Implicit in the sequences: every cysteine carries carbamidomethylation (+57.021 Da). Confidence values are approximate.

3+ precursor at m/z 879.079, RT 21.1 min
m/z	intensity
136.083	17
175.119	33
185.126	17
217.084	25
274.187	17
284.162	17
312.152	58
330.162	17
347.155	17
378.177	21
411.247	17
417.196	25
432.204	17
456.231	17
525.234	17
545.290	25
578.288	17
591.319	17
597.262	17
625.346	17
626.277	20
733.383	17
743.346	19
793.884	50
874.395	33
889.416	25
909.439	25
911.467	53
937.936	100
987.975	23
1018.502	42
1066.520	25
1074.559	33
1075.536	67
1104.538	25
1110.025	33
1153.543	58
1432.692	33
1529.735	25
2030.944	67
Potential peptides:
1. DTISSTGVGACGPPNFYGTQDVHVR: 0.99
Mods: only the fixed ones
Cleavages seen: 16 of 24
Precursor neutral mass: 2634.215 Da
Order not shown by the fragments: D1-T2, G7-V8, P14-Y17, G18-Q20, D21-V22
Fragment annotation: y1 at 175.119 | y2 at 274.187 | y3 at 411.247 | y5 at 625.346 | y8 at 911.467 | y8^2 at 456.231 | y12 at 1432.692 | y13 at 1529.735 | y14^2 at 793.884 | y16^2 at 909.439 | y17^2 at 937.936 | y19 at 2030.944 | y20^2 at 1066.520 | y21^2 at 1110.025 | y22^2 at 1153.543 | b2 at 217.084 | b3 at 330.162 | b4 at 417.196 | b10 at 889.416 | b3-18 at 312.152 | b8-18 at 743.346

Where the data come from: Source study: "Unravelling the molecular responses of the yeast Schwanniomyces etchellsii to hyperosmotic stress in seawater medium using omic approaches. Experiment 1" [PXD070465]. Experimental condition: organism: Schwanniomyces etchellsii; strain: CECT 11406; material: yeast cells. Digest: trypsin. Data acquired on TripleTOF 6600+.